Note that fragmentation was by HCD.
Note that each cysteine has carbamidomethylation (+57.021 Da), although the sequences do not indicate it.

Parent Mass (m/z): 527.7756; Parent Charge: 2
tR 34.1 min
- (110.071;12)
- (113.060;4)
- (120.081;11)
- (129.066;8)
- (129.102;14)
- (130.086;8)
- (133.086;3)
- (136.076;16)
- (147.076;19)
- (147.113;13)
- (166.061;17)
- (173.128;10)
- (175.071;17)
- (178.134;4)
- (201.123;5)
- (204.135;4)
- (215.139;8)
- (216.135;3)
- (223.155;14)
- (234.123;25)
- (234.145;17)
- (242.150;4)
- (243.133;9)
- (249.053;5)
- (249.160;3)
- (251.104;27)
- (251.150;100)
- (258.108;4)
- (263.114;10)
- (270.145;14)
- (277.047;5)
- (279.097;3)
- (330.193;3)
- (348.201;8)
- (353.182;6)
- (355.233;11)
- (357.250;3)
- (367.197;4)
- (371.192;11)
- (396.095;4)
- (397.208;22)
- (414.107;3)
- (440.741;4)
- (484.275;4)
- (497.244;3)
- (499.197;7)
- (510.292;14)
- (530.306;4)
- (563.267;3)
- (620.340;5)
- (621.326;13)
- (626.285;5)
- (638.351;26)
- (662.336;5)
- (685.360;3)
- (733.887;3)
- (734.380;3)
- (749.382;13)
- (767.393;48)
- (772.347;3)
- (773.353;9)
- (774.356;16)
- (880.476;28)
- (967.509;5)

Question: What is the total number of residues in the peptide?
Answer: Its length is 9 residues.

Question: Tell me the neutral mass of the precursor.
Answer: 1053.537 Da, where the mass equals 2 times (m/z − 1.00728).

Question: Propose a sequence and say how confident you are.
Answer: SSLEQLYSK
Match confidence: 99%
Runners-up: none

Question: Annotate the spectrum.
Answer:
- y1-H2O, 129.102
- y1-NH3, 130.086
- immonium Y, 136.076
- a2, 147.076
- y1, 147.113
- b2, 175.071
- y2-H2O, 216.135
- y2, 234.145
- b3-H2O, 270.145
- int LEQ-H2O, 353.182
- int LEQ, 371.192
- y3, 397.208
- y7^2, 440.741
- int LEQL, 484.275
- y4, 510.292
- y5-H2O, 620.340
- y5-NH3, 621.326
- y5, 638.351
- y6-H2O, 749.382
- y6, 767.393
- y7, 880.476
- y8, 967.509

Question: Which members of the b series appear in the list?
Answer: b2.

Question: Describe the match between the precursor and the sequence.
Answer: Calculated m/z 527.7744 implies an error of +2.3 ppm.

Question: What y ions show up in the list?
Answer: y1, y2, y3, y4, y5, y6, y7 and y8.

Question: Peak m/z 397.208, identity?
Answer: The peak at m/z 397.208 comes from y3, that is, the last 3 residues (YSK), charge 1+.